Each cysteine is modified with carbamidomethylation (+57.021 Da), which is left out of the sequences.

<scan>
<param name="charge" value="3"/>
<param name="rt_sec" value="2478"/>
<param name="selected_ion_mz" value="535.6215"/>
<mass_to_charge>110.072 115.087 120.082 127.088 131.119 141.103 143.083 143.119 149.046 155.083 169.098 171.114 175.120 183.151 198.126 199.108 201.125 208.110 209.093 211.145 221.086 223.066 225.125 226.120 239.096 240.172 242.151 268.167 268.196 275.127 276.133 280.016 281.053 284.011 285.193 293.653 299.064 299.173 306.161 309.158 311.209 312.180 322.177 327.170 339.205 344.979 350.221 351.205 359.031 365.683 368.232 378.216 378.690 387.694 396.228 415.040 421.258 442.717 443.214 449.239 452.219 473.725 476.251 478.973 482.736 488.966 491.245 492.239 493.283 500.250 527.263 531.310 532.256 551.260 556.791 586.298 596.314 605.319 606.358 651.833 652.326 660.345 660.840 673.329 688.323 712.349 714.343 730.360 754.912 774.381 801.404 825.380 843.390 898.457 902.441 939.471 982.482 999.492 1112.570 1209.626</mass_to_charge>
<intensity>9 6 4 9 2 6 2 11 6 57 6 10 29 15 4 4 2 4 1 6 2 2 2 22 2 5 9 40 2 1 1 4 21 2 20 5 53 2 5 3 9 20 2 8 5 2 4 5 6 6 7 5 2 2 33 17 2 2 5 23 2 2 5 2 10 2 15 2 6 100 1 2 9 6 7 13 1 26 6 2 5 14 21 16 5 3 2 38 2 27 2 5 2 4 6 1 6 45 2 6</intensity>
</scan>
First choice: PGLQPLPQTSHHHR
Match probability: 0.99
Formula: C70H109N25O19
Error: +5.9 ppm
Identified fragments:
500.250,y8^2
155.083,b2
999.492,y8
268.167,b3
396.228,b4
175.120,y1
774.381,y6
605.319,y10^2
449.239,y3
226.120,int(QP)
660.840,y11-NH3^2
312.180,y2
673.329,y5
183.151,int(PL-CO)
491.245,y8-H2O^2
660.345,y11-H2O^2
586.298,y4
143.119,int(GL-CO)
171.114,int(GL)
127.088,a2
242.151,int(LQ)
110.072,immonium H
327.170,int(PQT)
556.791,y9^2
368.232,a4
902.441,y7
211.145,int(PL)
551.260,int(PQTSH)
1209.626,y10
493.283,b5
688.323,int(PQTSHH)
240.172,a3
476.251,b5-NH3
443.214,y7-NH3^2
378.216,b4-H2O
339.205,int(LQP)
293.653,y4^2
198.126,int(QP-CO)
309.158,int(PQT-H2O)
299.173,int(GLQ)
378.690,y6-H2O^2
225.125,y3^2
442.717,y7-H2O^2
1112.570,y9
387.694,y6^2
275.127,int(HH)
596.314,y10-H2O^2

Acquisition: Sample species: Homo sapiens. Fragmentation = HCD.